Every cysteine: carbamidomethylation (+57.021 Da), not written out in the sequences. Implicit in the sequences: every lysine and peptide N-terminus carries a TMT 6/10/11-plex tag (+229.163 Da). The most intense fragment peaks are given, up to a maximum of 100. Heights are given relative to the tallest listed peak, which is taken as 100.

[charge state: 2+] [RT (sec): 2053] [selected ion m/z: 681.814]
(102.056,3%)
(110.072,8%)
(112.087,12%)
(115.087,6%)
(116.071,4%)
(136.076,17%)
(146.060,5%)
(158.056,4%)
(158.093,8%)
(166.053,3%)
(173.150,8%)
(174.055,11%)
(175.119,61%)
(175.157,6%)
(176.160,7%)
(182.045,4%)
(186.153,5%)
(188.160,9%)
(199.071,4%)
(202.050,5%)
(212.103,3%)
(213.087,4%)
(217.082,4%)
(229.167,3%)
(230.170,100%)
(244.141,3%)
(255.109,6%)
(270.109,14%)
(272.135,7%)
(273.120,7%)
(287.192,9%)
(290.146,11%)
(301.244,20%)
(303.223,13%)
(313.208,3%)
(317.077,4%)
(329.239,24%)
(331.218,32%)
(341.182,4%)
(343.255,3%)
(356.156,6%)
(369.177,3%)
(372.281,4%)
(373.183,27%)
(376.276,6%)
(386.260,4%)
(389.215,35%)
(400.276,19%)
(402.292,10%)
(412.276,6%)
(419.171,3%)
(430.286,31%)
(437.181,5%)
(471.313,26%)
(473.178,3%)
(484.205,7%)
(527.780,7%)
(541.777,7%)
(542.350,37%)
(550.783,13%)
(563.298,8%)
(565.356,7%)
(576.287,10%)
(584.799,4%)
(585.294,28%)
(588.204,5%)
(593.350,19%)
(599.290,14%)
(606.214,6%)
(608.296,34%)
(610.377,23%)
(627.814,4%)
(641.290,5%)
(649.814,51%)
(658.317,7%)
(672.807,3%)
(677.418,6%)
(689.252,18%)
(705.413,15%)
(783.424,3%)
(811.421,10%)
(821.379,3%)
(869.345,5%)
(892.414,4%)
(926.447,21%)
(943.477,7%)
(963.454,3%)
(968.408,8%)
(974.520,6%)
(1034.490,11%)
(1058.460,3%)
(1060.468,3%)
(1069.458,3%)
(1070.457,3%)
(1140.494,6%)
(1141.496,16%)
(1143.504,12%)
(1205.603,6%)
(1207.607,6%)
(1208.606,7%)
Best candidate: TVYW[Dioxidation]DRDM[Oxidation]
Posterior probability: 90%
Elemental formula: C56[13C]4H88N13[15N]O20S
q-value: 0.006
Protein: Beta-2-microglobulin (B2m, P01887)
Residues: 112-119
Measured neutral mass: 1361.613 Da
Order not fixed by the main ion series: none
Interpreted peaks: {"whole tag": 230.170, "parent-CH4SO^2+": 649.814, "b1": 331.218, "b2": 430.286, "y3-CH4SO": 373.183, "b5": 926.447, "b3": 593.350, "imm Y": 136.076, "b7^2+": 599.290, "a1": 303.223, "imm R-NH3": 112.087, "a2": 402.292, "b4": 811.421, "y7-CH4SO": 968.408, "a3": 565.356, "b6^2+": 541.777, "b2-H2O": 412.276, "y3": 437.181, "y6-CH4SO": 869.345, "y2-CH4SO": 217.082, "a4": 783.424, "y1": 166.053, "parent-H2O^2+": 672.807, "y3-H2O": 419.171, "y1-CH4SO": 102.056}

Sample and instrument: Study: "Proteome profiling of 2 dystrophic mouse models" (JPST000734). organism=Mus musculus. For digestion, trypsin was used. For these measurements the instrument was Q Exactive and fragmentation was done by HCD.